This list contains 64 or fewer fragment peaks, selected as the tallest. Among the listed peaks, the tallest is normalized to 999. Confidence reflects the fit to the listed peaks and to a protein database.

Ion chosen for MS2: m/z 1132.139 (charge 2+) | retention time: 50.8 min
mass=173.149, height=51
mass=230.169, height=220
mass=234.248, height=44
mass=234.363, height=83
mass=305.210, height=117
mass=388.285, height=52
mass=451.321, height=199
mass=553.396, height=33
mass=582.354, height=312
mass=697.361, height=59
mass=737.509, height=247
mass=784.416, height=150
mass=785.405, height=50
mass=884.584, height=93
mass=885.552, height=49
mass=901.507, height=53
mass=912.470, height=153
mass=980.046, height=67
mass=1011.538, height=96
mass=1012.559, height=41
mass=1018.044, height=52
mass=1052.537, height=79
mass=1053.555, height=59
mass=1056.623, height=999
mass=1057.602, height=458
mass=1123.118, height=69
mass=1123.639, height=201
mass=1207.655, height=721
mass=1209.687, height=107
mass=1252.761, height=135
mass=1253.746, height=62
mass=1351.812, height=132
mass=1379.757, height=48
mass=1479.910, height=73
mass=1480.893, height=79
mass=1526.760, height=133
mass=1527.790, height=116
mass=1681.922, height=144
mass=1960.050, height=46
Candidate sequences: {"[+304.2071]-K[+304.2071]FGDPVVQSDMK[+304.2071]": "99%"}
PTMs: a TMTpro tag on the N-terminus, a TMTpro tag on K1 and a TMTpro tag on K12
Elemental formula: C83[13C]21H170N18[15N]6O28S
Calculated monoisotopic mass: 2262.2864 Da
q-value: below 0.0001
Observed mass: 2262.263 Da
Residues whose order the peaks leave open: G3-D4, P5-V6, S9-D10
Interpreted peaks: b_4 1056.623, y_8 1207.655, y_2 582.354, b_1 737.509, precursor-NH3^2 1123.639, y_1 451.321, y_5 912.470, y_4 784.416, b_10 1681.922, b_6 1252.761, y_11 1526.760, b_7 1351.812, tag ion 305.210, y_6 1011.538, b_2 884.584

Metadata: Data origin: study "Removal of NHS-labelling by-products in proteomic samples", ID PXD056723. The study covers Homo sapiens and Bos taurus. Sample details: strain: Expi293; material: cell line tryptic peptides; treatment: Tris quench. Proteins were proteolysed with trypsin. The mass spectrometer used was Orbitrap Ascend, with HCD as the fragmentation method.